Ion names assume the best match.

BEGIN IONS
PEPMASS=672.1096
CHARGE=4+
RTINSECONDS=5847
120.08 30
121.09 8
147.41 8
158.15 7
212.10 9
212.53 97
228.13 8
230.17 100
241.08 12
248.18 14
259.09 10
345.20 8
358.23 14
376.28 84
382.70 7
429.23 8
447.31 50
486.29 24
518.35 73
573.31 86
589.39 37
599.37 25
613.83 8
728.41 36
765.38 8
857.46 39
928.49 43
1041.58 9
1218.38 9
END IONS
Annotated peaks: 376.28 y1 | 447.31 y2 | 518.35 y3 | 589.39 y4 | 358.23 b1 | 486.29 b2 | 599.37 b3 | 728.41 b4 | 857.46 b5 | 928.49 b6 | 1041.58 b7 | 228.13 internal LN | 241.08 internal EE-H2O | 259.09 internal EE | 230.17 cleaved tag
Interpretation: [TMT6plex]-QQLEEALNAAQEEEGNLAAAK[TMT6plex], almost certain, 99%
Modified residues: a TMT 6/10/11-plex tag on the N-terminus and a TMT 6/10/11-plex tag on K21 | Chemical formula: C108[13C]8H191N29[15N]2O41 | Calculated monoisotopic mass: 2684.4023 Da | Bond coverage: 11 of 20 | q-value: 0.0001 | Protein: Cingulin (Cgn, P59242) | Position in protein: 763-783 | Organism: Mus musculus | Measured neutral mass: 2684.409 Da | Residues the ladder does not order: N8-L17

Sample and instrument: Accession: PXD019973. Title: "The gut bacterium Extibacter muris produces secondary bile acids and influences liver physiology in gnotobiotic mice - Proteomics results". Species sampled: Mus musculus. Mice were colonized from birth with the minimal microbiota Oligo-MM with or without Extibacter muris and fed a low-fat or high-fat diet for eight weeks. Liver proteomes were measured by TMT-labelled untargeted proteomics to assess the effect of E. muris colonization. Liver lysed in urea/CHAPS buffer, desalted, TMT-10-plex labelled; nano-UPLC (C18, 150 min gradient) on Q Exactive HF; search against mouse UniProt in ProteomeDiscoverer 2.2. Recorded for this sample: material: liver. Proteins were proteolysed with trypsin. The peptides were measured on Q Exactive HF.